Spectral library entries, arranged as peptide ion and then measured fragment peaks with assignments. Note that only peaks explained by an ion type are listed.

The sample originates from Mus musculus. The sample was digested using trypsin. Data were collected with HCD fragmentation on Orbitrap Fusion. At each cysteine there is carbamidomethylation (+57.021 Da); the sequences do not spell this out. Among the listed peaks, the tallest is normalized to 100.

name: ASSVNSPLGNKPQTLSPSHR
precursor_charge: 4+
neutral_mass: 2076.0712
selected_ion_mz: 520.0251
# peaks
1. 159.077 Th, 14 <b2>
2. 159.113 Th, 29 <int. SV-CO>
3. 175.119 Th, 38 <y1>
4. 187.107 Th, 11 <int. SV>
5. 226.119 Th, 18 <int. PQ>
6. 228.099 Th, 17 <b3-H2O>
7. 248.636 Th, 13 <y4++>
8. 327.171 Th, 12 <b4-H2O>
9. 399.207 Th, 17 <y3>
10. 496.265 Th, 53 <y4>
11. 583.297 Th, 56 <y5>
12. 661.350 Th, 43 <y12++>
13. 696.373 Th, 19 <y6>
14. 717.896 Th, 24 <y13++>
15. 766.419 Th, 26 <y14++>
16. 797.428 Th, 18 <y7>
17. 1022.539 Th, 100 <y9>
Confidence in the match: 99%

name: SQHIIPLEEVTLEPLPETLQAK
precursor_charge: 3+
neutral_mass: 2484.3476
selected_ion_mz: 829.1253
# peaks
1. 183.149 Th, 33 <int. IP-CO>
2. 187.144 Th, 17 <int. TL-CO>
3. 211.145 Th, 23 <int. IP>
4. 215.139 Th, 15 <int. TL>
5. 340.187 Th, 20 <int. PLE>
6. 346.213 Th, 14 <y3>
7. 353.160 Th, 36 <b3>
8. 393.722 Th, 19 <y7++>
9. 466.242 Th, 62 <b4>
10. 469.231 Th, 23 <int. PLEE>
11. 524.276 Th, 26 <b9++>
12. 560.334 Th, 20 <y5>
13. 569.298 Th, 17 <int. PETLQ>
14. 579.326 Th, 73 <b5>
15. 615.332 Th, 16 <b11-H2O++>
16. 624.325 Th, 13 <b11++>
17. 786.436 Th, 98 <y7>
18. 918.495 Th, 25 <b8>
19. 996.574 Th, 100 <y9>
20. 1047.550 Th, 41 <b9>
21. 1107.595 Th, 16 <y10-H2O>
22. 1125.607 Th, 20 <y10>
23. 1229.658 Th, 19 <b11-H2O>
Confidence in the match: 99%

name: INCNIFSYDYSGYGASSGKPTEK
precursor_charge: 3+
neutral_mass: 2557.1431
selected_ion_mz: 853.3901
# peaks
1. 186.124 Th, 12 <int. GK>
2. 200.140 Th, 21 <a2>
3. 211.106 Th, 14 <b2-NH3>
4. 228.134 Th, 49 <b2>
5. 275.082 Th, 64 <int. NC>
6. 279.099 Th, 18 <int. YD>
7. 360.170 Th, 23 <a3>
8. 366.131 Th, 28 <int. SYD>
9. 388.166 Th, 52 <b3>
10. 456.250 Th, 17 <y4-H2O>
11. 474.255 Th, 100 <y4>
12. 485.188 Th, 19 <b4-NH3>
13. 502.215 Th, 37 <b4>
14. 615.292 Th, 15 <b5>
15. 659.367 Th, 16 <y6>
16. 716.330 Th, 14 <y14++>
17. 746.407 Th, 29 <y7>
18. 833.436 Th, 47 <y8>
19. 904.470 Th, 23 <y9>
20. 961.493 Th, 68 <y10>
21. 972.435 Th, 16 <y18++>
22. 1124.564 Th, 19 <y11>
23. 1181.579 Th, 50 <y12>
24. 1268.606 Th, 44 <y13>
25. 1431.663 Th, 19 <y14>
26. 1546.726 Th, 14 <y15>
Confidence in the match: 99%

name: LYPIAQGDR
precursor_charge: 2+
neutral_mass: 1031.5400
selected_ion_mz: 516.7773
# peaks
1. 101.070 Th, 11 <Q immonium>
2. 136.075 Th, 82 <Y immonium>
3. 175.118 Th, 55 <y1>
4. 183.149 Th, 63 <int. PI-CO>
5. 211.144 Th, 19 <int. PI>
6. 249.160 Th, 44 <a2>
7. 378.704 Th, 22 <y7++>
8. 475.227 Th, 14 <y4>
9. 529.236 Th, 9 <y5-NH3>
10. 546.263 Th, 100 <y5>
11. 659.345 Th, 38 <y6>
12. 756.398 Th, 81 <y7>
Confidence in the match: 99%

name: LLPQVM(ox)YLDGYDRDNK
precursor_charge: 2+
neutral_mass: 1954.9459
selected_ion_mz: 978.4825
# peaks
1. 199.180 Th, 23 <a2>
2. 261.156 Th, 14 <y2>
3. 325.187 Th, 55 <int. PQV>
4. 472.228 Th, 31 <int. PQVM(ox)>
5. 532.282 Th, 19 <y4>
6. 647.320 Th, 13 <y5>
7. 833.407 Th, 35 <y14-CH4SO++>
8. 856.891 Th, 18 <y14-NH3++>
9. 865.396 Th, 34 <y14++>
10. 867.397 Th, 100 <y7>
11. 965.406 Th, 13 <y8-NH3>
12. 982.430 Th, 41 <y8>
13. 1095.513 Th, 40 <y9>
14. 1258.590 Th, 41 <y10>
15. 1405.617 Th, 23 <y11>
Confidence in the match: 99%